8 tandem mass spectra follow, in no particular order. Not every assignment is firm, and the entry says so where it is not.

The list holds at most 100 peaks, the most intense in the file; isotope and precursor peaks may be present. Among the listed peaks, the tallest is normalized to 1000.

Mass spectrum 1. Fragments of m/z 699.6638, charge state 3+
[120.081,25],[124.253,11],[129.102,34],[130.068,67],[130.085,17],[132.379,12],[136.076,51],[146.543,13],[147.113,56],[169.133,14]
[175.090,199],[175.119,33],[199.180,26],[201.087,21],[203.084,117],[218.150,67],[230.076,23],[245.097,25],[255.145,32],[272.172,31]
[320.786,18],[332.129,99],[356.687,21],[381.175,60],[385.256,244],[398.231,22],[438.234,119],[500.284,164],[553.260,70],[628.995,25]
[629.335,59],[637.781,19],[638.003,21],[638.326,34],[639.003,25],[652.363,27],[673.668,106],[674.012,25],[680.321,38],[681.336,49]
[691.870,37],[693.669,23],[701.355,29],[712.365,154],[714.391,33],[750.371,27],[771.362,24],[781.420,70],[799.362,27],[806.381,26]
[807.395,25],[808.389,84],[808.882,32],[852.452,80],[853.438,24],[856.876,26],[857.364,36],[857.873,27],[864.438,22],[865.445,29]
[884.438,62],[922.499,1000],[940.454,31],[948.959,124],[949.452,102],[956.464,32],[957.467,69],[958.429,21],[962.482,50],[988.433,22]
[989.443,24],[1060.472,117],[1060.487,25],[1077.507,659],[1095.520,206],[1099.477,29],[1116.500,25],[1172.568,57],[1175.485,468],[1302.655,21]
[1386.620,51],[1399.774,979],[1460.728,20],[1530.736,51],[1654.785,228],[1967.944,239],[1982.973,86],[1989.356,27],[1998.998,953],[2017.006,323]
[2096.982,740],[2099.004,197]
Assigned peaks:
175.12,y1 +R
272.17,y2 +P
385.26,y3 +L
500.28,y4 +D
712.37,y6 +PD
356.69,y6^2
922.50,y8 +PL
1302.66,y12
1060.47,b9
1175.49,b10 +D
799.36,b14^2
856.88,b15^2 +D
255.15,y2-NH3
962.48,b9-H3PO4
1077.51,b10-H3PO4
750.37,b14-H3PO4^2
864.44,b16-H3PO4^2
693.67,prec-H2O^3
2096.98,prec
381.18,PPAD internal
Possible sequences:
* DRS(ph)AERPPADPLPDDLPR	likely

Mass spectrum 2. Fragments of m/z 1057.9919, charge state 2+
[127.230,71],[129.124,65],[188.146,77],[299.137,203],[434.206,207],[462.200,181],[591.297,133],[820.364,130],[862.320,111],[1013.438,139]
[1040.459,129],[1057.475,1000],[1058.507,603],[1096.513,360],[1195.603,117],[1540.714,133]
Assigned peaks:
591.30,y5
820.36,y7 +ND
1096.51,y9 +YL
1195.60,y10 +V
1540.71,y13 +EES
299.14,b3 +PSN
462.20,b4 +Y
434.21,a4
Possible sequences:
* PSNYLEESVYLNDSVEEK	probable
Calculated mass: 2113.9692 Da
Precursor mass error: +0.0 ppm
Residues whose order the peaks leave open: P1-N3, E6-S8, Y10-L11, N12-D13, S14-K18

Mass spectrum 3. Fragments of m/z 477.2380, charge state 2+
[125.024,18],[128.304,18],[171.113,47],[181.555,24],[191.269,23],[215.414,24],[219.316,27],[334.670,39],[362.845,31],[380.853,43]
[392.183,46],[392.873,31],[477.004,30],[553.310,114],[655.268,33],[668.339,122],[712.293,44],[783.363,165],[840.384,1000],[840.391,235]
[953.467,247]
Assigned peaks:
553.31,y4
668.34,y5 +D
334.67,y5^2
783.36,y6 +D
392.18,y6^2
840.38,y7 +G
171.11,b2 +IG
953.47,prec
Possible sequences:
* IGDDSYRK	confident
Calculated mass: 952.4614 Da
Precursor mass error: +0.0 ppm
Residues whose order the peaks leave open: S5-K8

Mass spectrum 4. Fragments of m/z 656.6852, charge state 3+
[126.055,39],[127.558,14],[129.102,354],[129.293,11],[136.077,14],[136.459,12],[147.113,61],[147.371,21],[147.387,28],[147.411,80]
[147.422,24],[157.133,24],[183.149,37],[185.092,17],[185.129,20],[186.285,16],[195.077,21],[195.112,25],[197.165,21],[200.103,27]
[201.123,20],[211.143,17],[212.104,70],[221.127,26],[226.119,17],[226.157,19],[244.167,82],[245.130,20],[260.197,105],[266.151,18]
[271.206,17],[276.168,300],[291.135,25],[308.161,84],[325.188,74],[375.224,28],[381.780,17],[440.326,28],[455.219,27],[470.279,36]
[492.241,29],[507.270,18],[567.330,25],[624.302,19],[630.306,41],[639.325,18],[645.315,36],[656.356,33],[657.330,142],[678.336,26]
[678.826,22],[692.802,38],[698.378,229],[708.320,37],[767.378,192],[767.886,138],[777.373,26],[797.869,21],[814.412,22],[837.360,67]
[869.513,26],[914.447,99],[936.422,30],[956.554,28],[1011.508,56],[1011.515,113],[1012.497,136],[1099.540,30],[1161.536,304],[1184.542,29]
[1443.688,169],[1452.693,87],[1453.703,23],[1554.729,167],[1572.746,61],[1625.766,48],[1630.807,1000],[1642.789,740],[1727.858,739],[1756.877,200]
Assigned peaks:
147.11,y1 +K
244.17,y2 +P
698.38,y6
914.45,y8 +SE
1011.51,y9 +P
440.33,b4
869.51,b8
956.55,b9 +S
129.10,y1-H2O
226.16,y2-H2O
211.14,b2-NH3
656.36,prec^3
Possible sequences:
* KVLVETAQSPSEPEVEPK as its M+1 isotope	probable
Calculated mass: 1966.0259 Da
Residues whose order the peaks leave open: K1-V4, E5-Q8, S11-E12, P13-E16

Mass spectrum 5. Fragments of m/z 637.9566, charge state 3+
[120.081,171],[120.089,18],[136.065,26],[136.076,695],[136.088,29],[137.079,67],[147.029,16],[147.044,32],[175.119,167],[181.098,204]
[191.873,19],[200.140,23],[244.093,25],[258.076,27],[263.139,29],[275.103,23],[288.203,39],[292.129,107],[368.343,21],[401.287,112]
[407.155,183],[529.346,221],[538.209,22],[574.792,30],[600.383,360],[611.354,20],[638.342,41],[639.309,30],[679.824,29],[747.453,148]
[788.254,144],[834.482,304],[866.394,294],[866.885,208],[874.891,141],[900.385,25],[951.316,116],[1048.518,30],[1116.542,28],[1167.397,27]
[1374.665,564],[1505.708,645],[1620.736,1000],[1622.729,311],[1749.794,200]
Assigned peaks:
175.12,y1 +R
288.20,y2 +L
401.29,y3 +L
529.35,y4 +Q
600.38,y5 +A
747.45,y6 +F
834.48,y7 +S
574.79,y9^2 +YE(na)
1374.67,y11 +PE
1505.71,y12 +M
1620.74,y13 +D
292.13,b2 +YQ
407.16,b3 +D
866.39,y14-NH3^2
275.10,b2-NH3
244.09,QD internal
120.08,imm(F)
136.08,imm(Y)
137.08,imm(Y) 13C
Possible sequences:
* YQDMPEYESFAQLLR and a sodium ion in place of a proton (+21.982 Da), position not fixed by the fragments	probable

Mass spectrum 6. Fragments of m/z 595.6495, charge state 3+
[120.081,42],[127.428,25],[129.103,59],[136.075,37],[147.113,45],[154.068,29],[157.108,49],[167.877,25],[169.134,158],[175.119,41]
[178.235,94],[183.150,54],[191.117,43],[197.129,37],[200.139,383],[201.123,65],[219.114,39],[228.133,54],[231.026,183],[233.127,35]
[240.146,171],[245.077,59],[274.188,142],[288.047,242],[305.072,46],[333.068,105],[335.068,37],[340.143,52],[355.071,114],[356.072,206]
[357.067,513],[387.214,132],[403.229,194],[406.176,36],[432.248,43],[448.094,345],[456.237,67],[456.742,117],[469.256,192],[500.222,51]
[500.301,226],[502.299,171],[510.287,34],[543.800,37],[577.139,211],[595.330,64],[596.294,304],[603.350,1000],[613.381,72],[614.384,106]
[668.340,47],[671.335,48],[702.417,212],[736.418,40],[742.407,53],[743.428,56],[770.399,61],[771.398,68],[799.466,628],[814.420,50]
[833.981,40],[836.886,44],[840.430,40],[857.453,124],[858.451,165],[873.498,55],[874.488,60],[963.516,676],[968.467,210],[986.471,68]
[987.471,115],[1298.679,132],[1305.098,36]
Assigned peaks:
175.12,y1 +R
274.19,y2 +V
403.23,y3 +E
502.30,y4 +V
603.35,y5 +T
702.42,y6 +V
799.47,y7 +P
857.45,y14^2
219.11,b2 +AF
469.26,b4 +IH
671.34,b5 +W(ox)
770.40,b6 +V
986.47,b8 +SE
157.11,y1-H2O
1298.68,y11-H2O
968.47,b8-H2O
191.12,a2
742.41,a6
120.08,imm(F)
Possible sequences:
* AFIHW(ox)VSEPVTVEVR	likely

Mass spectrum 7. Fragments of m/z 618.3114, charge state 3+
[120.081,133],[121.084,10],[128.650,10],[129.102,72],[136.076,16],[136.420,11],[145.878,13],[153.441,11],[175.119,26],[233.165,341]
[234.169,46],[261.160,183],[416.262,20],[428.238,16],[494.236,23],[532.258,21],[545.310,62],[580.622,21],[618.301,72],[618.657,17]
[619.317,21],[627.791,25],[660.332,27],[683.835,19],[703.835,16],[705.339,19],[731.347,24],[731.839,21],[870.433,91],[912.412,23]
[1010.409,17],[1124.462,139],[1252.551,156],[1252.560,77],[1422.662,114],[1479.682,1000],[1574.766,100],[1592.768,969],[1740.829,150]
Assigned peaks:
175.12,y1 +R
416.26,y3 +QL
545.31,y4 +E
660.33,y5 +D
912.41,y7 +HD
1124.46,y9 +D(-h2o)D
1252.55,y10 +K
1422.66,y12 +GI
1479.68,y13 +G
1592.77,y14 +I
261.16,b2 +LF
1010.41,y8-NH3
731.35,y13-H2O^2
731.84,y13-NH3^2
1574.77,y14-H2O
233.17,a2
120.08,imm(F)
121.08,imm(F) 13C
234.17,a2 13C
Possible sequences:
* LFIGGIKD(-h2o)DHDDEQLR	possible
* LFIGGIKDD(-h2o)HDDEQLR	unlikely
The doubt is over which residue is modified.

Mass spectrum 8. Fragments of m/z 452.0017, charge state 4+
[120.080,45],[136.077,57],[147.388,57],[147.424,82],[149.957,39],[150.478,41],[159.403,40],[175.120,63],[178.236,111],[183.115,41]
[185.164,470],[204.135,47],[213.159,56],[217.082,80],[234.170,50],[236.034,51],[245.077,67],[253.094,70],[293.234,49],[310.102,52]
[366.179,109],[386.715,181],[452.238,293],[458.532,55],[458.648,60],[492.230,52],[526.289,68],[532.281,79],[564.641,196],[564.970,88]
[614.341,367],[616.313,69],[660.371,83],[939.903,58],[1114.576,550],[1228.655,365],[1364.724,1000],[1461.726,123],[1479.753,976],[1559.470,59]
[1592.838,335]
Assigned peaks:
175.12,y1 +R
616.31,y5
386.72,y6^2 +R
1114.58,y9 +QVN(deam)
614.34,y10^2 +I
1364.72,y11 +H
1479.75,y12 +D
1592.84,y13 +I
564.64,y14^3 +V
213.16,b2 +LV
1461.73,y12-H2O
185.16,a2
253.09,DH internal
366.18,IDH internal
Possible sequences:
* LVIDHIQVN(deam)RAPC(cam)LR	probable
* LVIDHIQ(deam)VNRAPC(cam)LR	unlikely
The doubt is over which residue is modified.
Calculated mass: 1803.9778 Da
Precursor mass error: -0.0 ppm
Residues whose order the peaks leave open: Q7-N9, A11-L14

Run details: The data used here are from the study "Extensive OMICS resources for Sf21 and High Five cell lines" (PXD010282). The study's record names Spodoptera frugiperda and Trichoplusia ni. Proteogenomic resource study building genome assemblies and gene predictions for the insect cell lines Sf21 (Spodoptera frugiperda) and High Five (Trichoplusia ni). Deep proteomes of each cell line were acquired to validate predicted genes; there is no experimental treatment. The peptides come from proteins digested with trypsin. These are deconvoluted peaks, so an ion of higher charge, the precursor included, can appear at its 1+ m/z.